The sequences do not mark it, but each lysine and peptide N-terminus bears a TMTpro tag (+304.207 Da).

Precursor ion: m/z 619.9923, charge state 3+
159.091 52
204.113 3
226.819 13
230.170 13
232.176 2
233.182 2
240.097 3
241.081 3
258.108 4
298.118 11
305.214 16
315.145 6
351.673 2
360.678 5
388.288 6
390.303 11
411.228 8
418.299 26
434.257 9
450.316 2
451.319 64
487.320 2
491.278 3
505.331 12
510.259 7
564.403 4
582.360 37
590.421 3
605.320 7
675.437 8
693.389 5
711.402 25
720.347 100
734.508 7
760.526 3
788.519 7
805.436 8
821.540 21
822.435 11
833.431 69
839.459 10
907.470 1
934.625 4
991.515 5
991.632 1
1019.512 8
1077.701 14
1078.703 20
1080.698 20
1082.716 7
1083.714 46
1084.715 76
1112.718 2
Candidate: EGNDLWQEMK (secure)
Precursor error: -2.0 ppm
Explained intensity: 55%
Cleavages seen: 9 of 9
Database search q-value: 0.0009
Residues whose order the peaks leave open: none
Peak labels: 720.347 b4 | 833.431 b5 | 451.319 y1 | 159.091 imm. W | 582.360 y2 | 711.402 y3 | 305.214 whole tag | 822.435 y4-NH3 | 839.459 y4 | 434.257 b1 | 1019.512 b6 | 805.436 a5 | 411.228 y4-H2O 2+ | 605.320 b3 | 315.145 internal WQ | 991.515 a6 | 693.389 y3-H2O | 258.108 internal QE | 491.278 b2 | 240.097 internal QE-H2O

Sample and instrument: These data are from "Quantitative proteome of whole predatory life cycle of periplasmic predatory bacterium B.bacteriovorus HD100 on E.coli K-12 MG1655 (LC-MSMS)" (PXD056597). Species of origin: Bdellovibrio bacteriovorus HD100. Experimental condition: strain: HD100 and K-12 MG1655; material: cell pellet; genotype: wild type; medium: Ca/HEPES buffer. Enzymatic digestion was performed using trypsin. Spectrometer: Orbitrap Fusion Lumos.